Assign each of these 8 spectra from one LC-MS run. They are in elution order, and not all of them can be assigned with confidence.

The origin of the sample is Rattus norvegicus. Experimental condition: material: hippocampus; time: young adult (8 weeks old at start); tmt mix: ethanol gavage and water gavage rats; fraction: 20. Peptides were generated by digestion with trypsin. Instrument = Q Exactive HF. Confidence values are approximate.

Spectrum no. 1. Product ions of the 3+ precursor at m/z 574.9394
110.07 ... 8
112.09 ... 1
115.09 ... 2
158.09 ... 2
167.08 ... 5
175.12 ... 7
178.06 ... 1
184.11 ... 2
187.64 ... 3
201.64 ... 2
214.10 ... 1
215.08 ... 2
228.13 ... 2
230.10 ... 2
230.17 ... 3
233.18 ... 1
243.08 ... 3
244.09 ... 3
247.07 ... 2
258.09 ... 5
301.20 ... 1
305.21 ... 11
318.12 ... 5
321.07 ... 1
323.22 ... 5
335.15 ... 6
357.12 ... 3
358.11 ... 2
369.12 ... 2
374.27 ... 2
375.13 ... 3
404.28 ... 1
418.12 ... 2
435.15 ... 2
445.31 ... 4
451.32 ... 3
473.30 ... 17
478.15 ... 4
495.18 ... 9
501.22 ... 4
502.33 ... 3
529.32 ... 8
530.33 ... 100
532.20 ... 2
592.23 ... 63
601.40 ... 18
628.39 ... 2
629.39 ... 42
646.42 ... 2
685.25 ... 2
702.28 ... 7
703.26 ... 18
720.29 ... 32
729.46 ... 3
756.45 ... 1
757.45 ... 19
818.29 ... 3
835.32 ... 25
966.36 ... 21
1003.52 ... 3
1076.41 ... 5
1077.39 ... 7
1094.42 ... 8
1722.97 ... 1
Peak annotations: 175.12 = y1 +R | 335.15 = y2 +C[Carbamidomethyl] | 495.18 = y3 +C[Carbamidomethyl] | 592.23 = y4 +P | 720.29 = y5 +Q | 835.32 = y6 +D | 966.36 = y7 +M | 1094.42 = y8 +Q | 473.30 = b2 +[TMTpro]-PA | 530.33 = b3 +G | 629.39 = b4 +V | 757.45 = b5 +Q | 1003.52 = b7 +MD | 158.09 = y1-NH3 | 318.12 = y2-NH3 | 478.15 = y3-NH3 | 703.26 = y5-NH3 | 818.29 = y6-NH3 | 1076.41 = y8-H2O | 1077.39 = y8-NH3 | 374.27 = a1 | 445.31 = a2 | 502.33 = a3 | 601.40 = a4 | 729.46 = a5 | 228.13 = int VQ | 230.10 = int PC[Carbamidomethyl]-CO | 244.09 = int DQ | 247.07 = int MD | 258.09 = int PC[Carbamidomethyl] | 321.07 = int C[Carbamidomethyl]C[Carbamidomethyl] | 375.13 = int QMD | 418.12 = int PC[Carbamidomethyl]C[Carbamidomethyl] | 112.09 = imm. R-NH3 | 305.21 = cleaved tag
Proposed peptides:
- [TMTpro]-PAGVQMDQPC[Carbamidomethyl]C[Carbamidomethyl]R (prob. 99%)
Protein: Endophilin-A1 (Sh3gl2, O35179); Neutral mass: 1721.796 Da; Residues whose order the peaks leave open: P1-A2

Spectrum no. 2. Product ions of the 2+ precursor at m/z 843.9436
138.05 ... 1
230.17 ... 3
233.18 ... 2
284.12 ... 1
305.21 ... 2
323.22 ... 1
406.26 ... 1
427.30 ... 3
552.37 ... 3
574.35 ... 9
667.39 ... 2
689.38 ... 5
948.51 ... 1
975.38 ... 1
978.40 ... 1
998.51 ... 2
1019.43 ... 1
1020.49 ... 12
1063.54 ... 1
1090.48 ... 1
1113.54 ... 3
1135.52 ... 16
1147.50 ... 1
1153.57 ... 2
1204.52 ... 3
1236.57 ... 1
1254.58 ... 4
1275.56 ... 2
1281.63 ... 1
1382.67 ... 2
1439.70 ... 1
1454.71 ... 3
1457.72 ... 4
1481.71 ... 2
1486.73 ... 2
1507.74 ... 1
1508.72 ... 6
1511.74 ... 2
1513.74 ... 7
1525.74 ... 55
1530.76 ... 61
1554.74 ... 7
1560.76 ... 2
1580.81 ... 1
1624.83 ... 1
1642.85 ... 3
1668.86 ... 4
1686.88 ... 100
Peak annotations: 552.37 = y2 +TK[TMTpro] | 667.39 = y3 +D | 1153.57 = y7 | 1281.63 = y8 +Q | 406.26 = b1 +[TMTpro]-T | 1020.49 = b6 | 1135.52 = b7 +D | 1236.57 = b8 +T | 1686.88 = precursor | 305.21 = cleaved tag
Proposed peptides:
- [TMTpro]-TQSVYDDTK[TMTpro], carrying a sodium ion in place of a proton (+21.982 Da) at an undetermined site (prob. 40%)
Neutral mass: 1685.873 Da

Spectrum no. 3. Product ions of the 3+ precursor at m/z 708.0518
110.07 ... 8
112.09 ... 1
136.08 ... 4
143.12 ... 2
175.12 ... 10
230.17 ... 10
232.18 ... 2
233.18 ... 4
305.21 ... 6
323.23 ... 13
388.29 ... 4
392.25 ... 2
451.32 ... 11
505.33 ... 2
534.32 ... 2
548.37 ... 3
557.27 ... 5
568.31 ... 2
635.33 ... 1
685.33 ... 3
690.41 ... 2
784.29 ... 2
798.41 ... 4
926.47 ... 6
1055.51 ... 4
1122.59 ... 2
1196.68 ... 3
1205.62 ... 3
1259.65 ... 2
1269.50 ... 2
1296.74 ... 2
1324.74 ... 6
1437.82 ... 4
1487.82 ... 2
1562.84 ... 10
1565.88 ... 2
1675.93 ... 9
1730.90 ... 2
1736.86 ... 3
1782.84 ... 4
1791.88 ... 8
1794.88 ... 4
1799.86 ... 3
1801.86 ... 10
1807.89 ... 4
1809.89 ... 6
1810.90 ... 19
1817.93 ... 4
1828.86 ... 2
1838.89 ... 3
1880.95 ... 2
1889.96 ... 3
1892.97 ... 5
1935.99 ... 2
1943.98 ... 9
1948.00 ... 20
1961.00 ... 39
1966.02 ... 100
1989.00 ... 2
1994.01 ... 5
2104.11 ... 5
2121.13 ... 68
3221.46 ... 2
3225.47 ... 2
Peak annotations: 175.12 = y1 +R | 557.27 = y5 | 685.33 = y6 +Q | 798.41 = y7 +L | 926.47 = y8 +Q | 1055.51 = y9 +E | 1487.82 = y10 +K[TMTpro] | 1730.90 = y12 +NE | 392.25 = b1 +[TMTpro]-S | 635.33 = b3 +NE | 534.32 = b4^2 +K[TMTpro] | 1196.68 = b5 +E | 1324.74 = b6 +Q | 1437.82 = b7 +L | 1565.88 = b8 +Q | 1296.74 = a6 | 112.09 = imm. R-NH3 | 305.21 = cleaved tag
Proposed peptides:
- [TMTpro]-SNEK[TMTpro]EQLQGLN[Ammonia-loss]DR (prob. 70%)
Neutral mass: 2121.134 Da

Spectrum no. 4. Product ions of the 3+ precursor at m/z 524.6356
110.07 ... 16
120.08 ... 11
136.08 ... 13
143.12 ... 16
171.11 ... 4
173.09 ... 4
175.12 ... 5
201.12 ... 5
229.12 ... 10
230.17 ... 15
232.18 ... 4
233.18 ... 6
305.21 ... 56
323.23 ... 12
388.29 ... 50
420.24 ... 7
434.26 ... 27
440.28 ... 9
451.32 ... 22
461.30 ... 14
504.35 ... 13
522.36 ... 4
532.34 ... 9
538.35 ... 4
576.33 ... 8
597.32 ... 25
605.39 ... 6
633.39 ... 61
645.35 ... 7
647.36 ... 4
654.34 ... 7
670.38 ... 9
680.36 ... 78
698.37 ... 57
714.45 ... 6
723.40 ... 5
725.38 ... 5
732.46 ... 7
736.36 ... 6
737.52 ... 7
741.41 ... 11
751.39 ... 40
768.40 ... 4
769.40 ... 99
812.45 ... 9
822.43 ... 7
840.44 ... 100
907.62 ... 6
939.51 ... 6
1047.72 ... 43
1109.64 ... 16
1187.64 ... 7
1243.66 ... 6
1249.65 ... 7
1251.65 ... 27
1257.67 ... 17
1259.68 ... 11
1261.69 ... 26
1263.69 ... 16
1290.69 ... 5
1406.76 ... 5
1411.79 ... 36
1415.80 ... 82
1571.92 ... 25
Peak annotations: 451.32 = y1 +K[TMTpro] | 522.36 = y2 +A | 633.39 = y3 +E[Dehydrated] | 732.46 = y4 +V | 434.26 = b1 +[TMTpro]-E | 597.32 = b2 +Y | 698.37 = b3 +T | 769.40 = b4 +A | 840.44 = b5 +A | 939.51 = b6 +V | 504.35 = y2-H2O | 714.45 = y4-H2O | 680.36 = b3-H2O | 751.39 = b4-H2O | 822.43 = b5-H2O | 670.38 = a3 | 741.41 = a4 | 812.45 = a5 | 143.12 = int AV-CO | 171.11 = int AV | 173.09 = int TA | 136.08 = imm. Y | 305.21 = cleaved tag
Proposed peptides:
- [TMTpro]-EYTAAVE[Dehydrated]AK[TMTpro] (prob. 90%)
Protein: Prohibitin-2 (Phb2, Q5XIH7); Neutral mass: 1570.885 Da; Residues whose order the peaks leave open: none

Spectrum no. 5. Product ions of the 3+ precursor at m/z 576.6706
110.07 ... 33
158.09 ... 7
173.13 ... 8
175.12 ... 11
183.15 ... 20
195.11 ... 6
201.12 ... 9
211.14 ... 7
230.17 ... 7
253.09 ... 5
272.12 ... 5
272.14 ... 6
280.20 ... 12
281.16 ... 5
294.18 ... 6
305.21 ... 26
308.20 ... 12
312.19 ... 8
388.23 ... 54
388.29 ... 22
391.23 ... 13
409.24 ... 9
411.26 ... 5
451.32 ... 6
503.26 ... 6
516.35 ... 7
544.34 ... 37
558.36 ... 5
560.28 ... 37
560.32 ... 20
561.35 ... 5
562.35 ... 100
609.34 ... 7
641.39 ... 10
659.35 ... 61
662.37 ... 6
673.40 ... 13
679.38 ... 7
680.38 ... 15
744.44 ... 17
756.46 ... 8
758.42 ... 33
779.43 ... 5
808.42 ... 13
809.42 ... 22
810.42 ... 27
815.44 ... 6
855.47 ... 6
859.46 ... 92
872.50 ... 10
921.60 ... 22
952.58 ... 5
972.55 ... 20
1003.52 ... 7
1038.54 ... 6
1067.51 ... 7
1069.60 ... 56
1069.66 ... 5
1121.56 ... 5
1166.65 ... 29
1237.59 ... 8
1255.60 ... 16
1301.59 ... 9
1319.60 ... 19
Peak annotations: 175.12 = y1 +R | 388.23 = y4 +VGG | 503.26 = y5 +D | 560.28 = y6 +G | 659.35 = y7 +V | 758.42 = y8 +V | 859.46 = y9 +T | 972.55 = y10 +I | 1069.60 = y11 +P | 1166.65 = y12 +P | 562.35 = b2 +EK[TMTpro] | 756.46 = b4 +PP | 1069.66 = b7 +ITV | 158.09 = y1-NH3 | 272.14 = y3-NH3 | 544.34 = b2-H2O | 641.39 = b3-H2O | 952.58 = b6-H2O | 173.13 = int TV-CO | 183.15 = int PI-CO | 195.11 = int PP | 201.12 = int TV | 211.14 = int PI | 272.12 = int VGD | 294.18 = int PIT-H2O | 308.20 = int PPI | 312.19 = int PIT | 409.24 = int PPIT | 411.26 = int PITV | 305.21 = cleaved tag
Proposed peptides:
- EK[TMTpro]PPITVVGDVGGR (prob. 99%)
Neutral mass: 1726.990 Da; Residues whose order the peaks leave open: E1-K2, V11-G13

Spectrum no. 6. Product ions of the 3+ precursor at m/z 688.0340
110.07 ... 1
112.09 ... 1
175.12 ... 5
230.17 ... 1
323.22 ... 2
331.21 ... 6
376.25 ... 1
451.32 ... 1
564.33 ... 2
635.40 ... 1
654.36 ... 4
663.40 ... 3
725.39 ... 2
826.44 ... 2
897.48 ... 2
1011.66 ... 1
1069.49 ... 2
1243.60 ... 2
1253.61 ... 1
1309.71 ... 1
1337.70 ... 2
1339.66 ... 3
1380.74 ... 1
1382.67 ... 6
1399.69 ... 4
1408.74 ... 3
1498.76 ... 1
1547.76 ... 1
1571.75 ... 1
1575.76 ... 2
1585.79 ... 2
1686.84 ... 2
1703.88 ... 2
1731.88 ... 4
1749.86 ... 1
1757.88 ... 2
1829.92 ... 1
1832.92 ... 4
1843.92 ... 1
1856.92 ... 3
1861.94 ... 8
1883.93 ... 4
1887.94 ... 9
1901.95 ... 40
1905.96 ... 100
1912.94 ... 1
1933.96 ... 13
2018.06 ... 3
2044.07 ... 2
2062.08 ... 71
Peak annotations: no assignments
Proposed peptides: unknown
Neutral mass: 2061.080 Da

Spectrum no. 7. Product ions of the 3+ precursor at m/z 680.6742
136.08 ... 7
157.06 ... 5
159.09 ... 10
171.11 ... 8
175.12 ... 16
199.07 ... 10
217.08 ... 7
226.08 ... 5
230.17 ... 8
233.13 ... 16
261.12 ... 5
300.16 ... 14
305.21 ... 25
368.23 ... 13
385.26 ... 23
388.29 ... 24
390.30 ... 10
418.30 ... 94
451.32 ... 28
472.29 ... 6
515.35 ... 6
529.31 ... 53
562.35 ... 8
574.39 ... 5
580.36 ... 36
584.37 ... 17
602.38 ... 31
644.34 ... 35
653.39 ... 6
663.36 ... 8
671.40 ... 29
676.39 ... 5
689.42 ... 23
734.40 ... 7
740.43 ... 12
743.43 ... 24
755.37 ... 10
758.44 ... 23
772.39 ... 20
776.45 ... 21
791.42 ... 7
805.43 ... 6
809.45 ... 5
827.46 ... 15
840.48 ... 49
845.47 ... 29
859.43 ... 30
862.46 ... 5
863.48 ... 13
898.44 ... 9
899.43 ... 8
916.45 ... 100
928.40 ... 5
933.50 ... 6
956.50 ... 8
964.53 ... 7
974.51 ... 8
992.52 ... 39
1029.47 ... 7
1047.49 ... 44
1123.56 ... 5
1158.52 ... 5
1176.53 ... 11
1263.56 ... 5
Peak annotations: 175.12 = y1 +R | 385.26 = y3 +PL | 472.29 = y4 +S | 529.31 = y5 +G | 644.34 = y6 +D | 772.39 = y7 +Q | 859.43 = y8 +S | 916.45 = y9 +G | 1047.49 = y10 +M | 1176.53 = y11 +E | 1263.56 = y12 +S | 418.30 = b1 +[TMTpro]-L | 515.35 = b2 +P | 602.38 = b3 +S | 689.42 = b4 +S | 776.45 = b5 +S | 863.48 = b6 +S | 992.52 = b7 +E | 1123.56 = b8 +M | 368.23 = y3-NH3 | 755.37 = y7-NH3 | 898.44 = y9-H2O | 899.43 = y9-NH3 | 1029.47 = y10-H2O | 1158.52 = y11-H2O | 584.37 = b3-H2O | 671.40 = b4-H2O | 758.44 = b5-H2O | 845.47 = b6-H2O | 974.51 = b7-H2O | 390.30 = a1 | 574.39 = a3 | 964.53 = a7 | 199.07 = int SE-H2O | 217.08 = int SE | 305.21 = cleaved tag
Proposed peptides:
- [TMTpro]-LPSSSSEMGSQDGSPLR as its M+1 isotope (prob. 99%)
Protein: Glutathione hydrolase 7 (Ggt7, Q99MZ4); Neutral mass: 2039.001 Da (M+1 peak); Residues whose order the peaks leave open: P15-L16

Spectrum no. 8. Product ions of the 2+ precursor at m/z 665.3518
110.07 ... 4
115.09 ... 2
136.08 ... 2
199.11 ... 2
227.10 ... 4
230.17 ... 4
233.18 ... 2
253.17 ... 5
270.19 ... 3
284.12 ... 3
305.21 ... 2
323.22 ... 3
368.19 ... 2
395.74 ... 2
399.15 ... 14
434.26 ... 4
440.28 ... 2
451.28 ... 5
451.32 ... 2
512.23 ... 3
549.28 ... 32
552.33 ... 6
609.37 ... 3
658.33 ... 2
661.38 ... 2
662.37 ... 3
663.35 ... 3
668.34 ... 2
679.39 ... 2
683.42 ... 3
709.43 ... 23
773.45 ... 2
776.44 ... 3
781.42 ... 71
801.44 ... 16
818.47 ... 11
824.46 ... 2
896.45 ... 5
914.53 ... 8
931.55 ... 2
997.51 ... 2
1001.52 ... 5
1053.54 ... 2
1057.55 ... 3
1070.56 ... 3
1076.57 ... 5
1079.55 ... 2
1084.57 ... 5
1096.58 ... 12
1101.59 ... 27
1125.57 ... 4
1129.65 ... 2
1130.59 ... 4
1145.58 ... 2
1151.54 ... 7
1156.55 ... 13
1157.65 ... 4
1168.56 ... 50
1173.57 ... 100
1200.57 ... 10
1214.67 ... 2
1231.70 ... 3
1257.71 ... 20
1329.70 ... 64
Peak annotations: 668.34 = y4 | 781.42 = y5 +L | 896.45 = y6 +D | 434.26 = b1 +[TMTpro]-E | 549.28 = b2 +D | 662.37 = b3 +L | 1329.70 = precursor | 305.21 = cleaved tag
Proposed peptides:
- [TMTpro]-EDLT[Phospho]RRR (prob. 65%)
- [TMTpro]-EDLRT[Phospho]RR (prob. 5%)
These differ by one swap of neighbours.
Neutral mass: 1328.689 Da